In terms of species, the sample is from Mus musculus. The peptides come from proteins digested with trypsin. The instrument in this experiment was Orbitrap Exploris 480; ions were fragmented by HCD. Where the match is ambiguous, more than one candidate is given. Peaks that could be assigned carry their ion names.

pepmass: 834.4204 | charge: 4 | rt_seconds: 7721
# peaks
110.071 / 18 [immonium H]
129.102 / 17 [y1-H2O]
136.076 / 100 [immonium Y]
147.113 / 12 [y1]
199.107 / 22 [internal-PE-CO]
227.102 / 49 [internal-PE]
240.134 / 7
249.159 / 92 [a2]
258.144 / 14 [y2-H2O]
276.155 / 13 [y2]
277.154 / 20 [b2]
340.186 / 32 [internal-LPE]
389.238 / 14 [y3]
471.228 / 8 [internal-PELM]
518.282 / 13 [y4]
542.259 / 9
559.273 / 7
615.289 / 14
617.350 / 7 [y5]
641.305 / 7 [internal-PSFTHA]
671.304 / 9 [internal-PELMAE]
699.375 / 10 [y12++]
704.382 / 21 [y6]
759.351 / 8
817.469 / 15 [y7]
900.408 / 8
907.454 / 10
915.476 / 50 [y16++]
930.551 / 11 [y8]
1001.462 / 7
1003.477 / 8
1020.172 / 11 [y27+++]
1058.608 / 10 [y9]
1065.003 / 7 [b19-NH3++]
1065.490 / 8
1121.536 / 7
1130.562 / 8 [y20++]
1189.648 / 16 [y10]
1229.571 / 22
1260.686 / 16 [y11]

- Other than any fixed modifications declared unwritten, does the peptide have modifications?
  Negative.

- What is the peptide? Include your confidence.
  YLPELMAEKDSLDPSFTHAMQLLSVEIEK [99%]